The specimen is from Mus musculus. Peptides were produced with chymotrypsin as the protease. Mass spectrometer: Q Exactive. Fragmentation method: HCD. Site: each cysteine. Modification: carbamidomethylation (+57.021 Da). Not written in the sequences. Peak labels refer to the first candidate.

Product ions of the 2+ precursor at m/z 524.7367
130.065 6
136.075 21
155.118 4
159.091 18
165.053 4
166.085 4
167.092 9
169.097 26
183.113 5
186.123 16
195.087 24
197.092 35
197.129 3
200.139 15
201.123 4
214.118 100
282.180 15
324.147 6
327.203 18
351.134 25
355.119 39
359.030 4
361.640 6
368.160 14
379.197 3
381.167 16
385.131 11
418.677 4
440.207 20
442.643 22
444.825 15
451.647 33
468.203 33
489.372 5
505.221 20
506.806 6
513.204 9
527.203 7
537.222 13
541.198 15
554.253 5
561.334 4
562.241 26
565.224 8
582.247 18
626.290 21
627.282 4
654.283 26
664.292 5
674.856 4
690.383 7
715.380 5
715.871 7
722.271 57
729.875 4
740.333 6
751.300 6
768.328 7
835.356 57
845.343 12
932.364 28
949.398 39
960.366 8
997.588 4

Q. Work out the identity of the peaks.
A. 214.118 (b_2), 722.271 (y_5), 835.356 (y_6), 949.398 (y_7), 355.119 (internal CGH), 197.092 (b_2-17), 468.203 (internal LCGH), 932.364 (y_7-17), 562.241 (y_4), 195.087 (internal GH), 136.075 (imm(Y)), 505.221 (y_3), 159.091 (imm(W)), 327.203 (b_3), 186.123 (a_2), 381.167 (internal GHW), 541.198 (internal CGHW), 368.160 (y_2), 167.092 (internal GH-28), 324.147 (internal HW), 361.640 (y_5^2+), 664.292 (b_6-17)

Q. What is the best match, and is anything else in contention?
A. VNLCGHWY (high, 99%)